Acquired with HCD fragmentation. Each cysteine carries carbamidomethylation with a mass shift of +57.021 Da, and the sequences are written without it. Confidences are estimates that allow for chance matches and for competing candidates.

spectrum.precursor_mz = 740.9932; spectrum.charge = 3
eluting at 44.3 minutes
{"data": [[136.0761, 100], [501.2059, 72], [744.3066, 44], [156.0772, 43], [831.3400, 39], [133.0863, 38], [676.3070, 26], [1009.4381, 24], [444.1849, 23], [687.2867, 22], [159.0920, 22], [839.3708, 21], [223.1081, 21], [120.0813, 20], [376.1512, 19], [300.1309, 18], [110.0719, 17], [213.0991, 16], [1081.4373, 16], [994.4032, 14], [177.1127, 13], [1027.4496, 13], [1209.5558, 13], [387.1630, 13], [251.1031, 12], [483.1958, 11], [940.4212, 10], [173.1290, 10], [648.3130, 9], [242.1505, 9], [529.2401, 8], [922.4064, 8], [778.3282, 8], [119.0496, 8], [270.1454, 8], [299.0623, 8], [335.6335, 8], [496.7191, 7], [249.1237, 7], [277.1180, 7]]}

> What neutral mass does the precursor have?
The value is 2219.958 Da, the product of (m/z − 1.00728) and 3.

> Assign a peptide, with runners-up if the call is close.
ERDQFYTSLSYSGWGGSSGH (confidence 0.99)

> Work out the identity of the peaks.
immonium Y 136.0761 | y6 501.2059 | y8 744.3066 | y1 156.0772 | y9 831.3400 | b5 676.3070 | b8-H2O 1009.4381 | y5 444.1849 | y7 687.2867 | immonium W 159.0920 | b6 839.3708 | int SY-CO 223.1081 | immonium F 120.0813 | y3 300.1309 | immonium H 110.0719 | y2 213.0991 | y11 1081.4373 | y10 994.4032 | b8 1027.4496 | b10-H2O 1209.5558 | y4 387.1630 | int SY 251.1031 | y6-H2O 483.1958 | b7 940.4212 | a5 648.3130 | b4 529.2401 | b7-H2O 922.4064